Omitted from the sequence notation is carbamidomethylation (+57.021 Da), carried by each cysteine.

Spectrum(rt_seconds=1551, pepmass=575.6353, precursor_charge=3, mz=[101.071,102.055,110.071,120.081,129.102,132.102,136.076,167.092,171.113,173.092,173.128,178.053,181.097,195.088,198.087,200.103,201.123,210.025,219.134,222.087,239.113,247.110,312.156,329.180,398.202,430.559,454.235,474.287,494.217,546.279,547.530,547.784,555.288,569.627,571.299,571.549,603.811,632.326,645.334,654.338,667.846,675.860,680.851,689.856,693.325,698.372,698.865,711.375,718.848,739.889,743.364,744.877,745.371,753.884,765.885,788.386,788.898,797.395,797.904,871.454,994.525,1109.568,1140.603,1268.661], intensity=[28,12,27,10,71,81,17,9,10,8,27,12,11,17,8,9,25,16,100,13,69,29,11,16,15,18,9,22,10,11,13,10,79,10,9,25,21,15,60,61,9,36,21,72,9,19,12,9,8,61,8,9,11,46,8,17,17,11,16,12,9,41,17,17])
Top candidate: THKLRETQDPTAQSL
Posterior probability: 99%
Close rivals: n/a
Monoisotopic mass: 1723.8853 Da; Mass error: -0.7 ppm; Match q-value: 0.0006; From protein: von Willebrand factor A domain-containing protein 8 (VWA8, A3KMH1); Precursor neutral mass: 1723.884 Da; Residues whose order the peaks leave open: T1-H2, K3-D9
Ions assigned: 132.10 is y1 +L; 219.13 is y2 +S; 239.11 is b2 +TH; 1109.57 is b9; 555.29 is b9++; 603.81 is b10++ +P; 654.34 is b11++ +T; 689.86 is b12++ +A; 753.88 is b13++ +Q; 797.40 is b14++ +S; 201.12 is y2-H2O; 329.18 is y3-H2O; 546.28 is b9-H2O++; 645.33 is b11-H2O++; 680.85 is b12-H2O++; 744.88 is b13-H2O++; 745.37 is b13-NH3++; 569.63 is p-H2O+++; 173.09 is TA internal; 200.10 is AQ internal; 398.20 is PTAQ internal; 101.07 is imm. Q; 102.06 is imm. E; 110.07 is imm. H

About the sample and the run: Organism(s): Homo sapiens. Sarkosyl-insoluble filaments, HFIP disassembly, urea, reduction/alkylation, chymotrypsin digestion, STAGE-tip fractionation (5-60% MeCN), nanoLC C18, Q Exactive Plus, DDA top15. The sample: material: prefrontal cortex, sarkosyl-insoluble filament extract; clinical group: FTLD-TDP type C; extract: sarkosyl-insoluble, chymotrypsin digest; fraction: 2. For digestion, chymotrypsin was used. Instrument: Q Exactive Plus; fragmentation: HCD.